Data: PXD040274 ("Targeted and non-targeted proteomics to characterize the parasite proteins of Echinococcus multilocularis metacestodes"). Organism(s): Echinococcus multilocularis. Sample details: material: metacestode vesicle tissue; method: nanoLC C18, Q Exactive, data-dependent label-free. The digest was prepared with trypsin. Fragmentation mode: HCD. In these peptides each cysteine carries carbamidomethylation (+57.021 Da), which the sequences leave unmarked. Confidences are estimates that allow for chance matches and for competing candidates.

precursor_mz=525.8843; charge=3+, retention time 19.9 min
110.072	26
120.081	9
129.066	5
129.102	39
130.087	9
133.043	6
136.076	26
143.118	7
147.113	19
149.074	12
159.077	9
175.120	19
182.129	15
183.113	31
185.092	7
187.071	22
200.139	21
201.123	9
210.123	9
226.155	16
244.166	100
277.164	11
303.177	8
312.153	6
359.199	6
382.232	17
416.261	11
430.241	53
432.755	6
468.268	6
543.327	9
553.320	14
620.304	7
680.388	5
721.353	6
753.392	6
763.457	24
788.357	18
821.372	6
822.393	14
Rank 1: MCECDAEHIPTGR
Posterior probability: 90%
Lower-ranked matches: none close
Modifications: only the fixed ones | Precursor error: +2.2 ppm | Share of listed intensity explained: 18% | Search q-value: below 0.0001 | Protein: Aldose 1-epimerase (EmuJ_000854000, A0A068YFD3) | Position in protein: 237-249 | Taxon: Echinococcus multilocularis | Precursor neutral mass: 1574.631 Da | Order taken from the database: M1-E7, P10-G12
Matched peaks: immonium H at 110.072 | immonium C(cam) at 133.043 | y1 at 175.120 | y4 at 430.241 | y5 at 543.327 | y6 at 680.388
Probably mixed in: GETPLHLGAR [z=2] - b2 at 187.071 | y3 at 303.177 | y4 at 416.261 | y5 at 553.320 | y7 at 763.457